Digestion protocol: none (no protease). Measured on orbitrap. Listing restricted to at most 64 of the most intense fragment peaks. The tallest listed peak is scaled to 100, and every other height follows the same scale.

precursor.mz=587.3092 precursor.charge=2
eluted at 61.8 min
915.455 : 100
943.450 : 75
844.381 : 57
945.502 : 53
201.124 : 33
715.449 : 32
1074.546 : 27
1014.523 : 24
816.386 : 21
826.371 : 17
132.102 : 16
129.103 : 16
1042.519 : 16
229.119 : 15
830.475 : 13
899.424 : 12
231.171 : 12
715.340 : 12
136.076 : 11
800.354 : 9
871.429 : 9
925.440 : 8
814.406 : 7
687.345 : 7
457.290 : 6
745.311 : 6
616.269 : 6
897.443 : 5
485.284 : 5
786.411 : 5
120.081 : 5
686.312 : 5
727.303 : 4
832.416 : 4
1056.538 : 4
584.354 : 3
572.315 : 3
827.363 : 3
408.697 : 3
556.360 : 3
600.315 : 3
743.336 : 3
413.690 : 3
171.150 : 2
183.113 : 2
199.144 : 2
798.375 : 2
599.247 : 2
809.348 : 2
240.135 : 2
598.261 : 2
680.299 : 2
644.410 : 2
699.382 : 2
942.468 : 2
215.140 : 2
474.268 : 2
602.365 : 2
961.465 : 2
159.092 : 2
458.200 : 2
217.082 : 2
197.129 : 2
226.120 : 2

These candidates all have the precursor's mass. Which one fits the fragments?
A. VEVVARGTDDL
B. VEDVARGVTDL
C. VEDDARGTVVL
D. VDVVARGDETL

C, peptide VEDDARGTVVL. How many b and y ions does each candidate match? 5 for A, 6 for B, 13 for C and 3 for D.

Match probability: 99%
Assignments: 132.102: y1+, 171.150: int(VV-CO), 199.144: int(VV), 201.124: a2+, 229.119: b2+, 231.171: y2+, 413.690: b8-H2O++, 458.200: int(DDAR), 644.410: y6+, 686.312: b6+, 715.340: a7+, 715.449: y7+, 743.336: b7+, 816.386: a8+, 826.371: b8-H2O+, 830.475: y8+, 844.381: b8+, 915.455: a9+, 925.440: b9-H2O+, 943.450: b9+, 945.502: y9+, 1014.523: a10+, 1042.519: b10+, 1056.538: y10-H2O+, 1074.546: y10+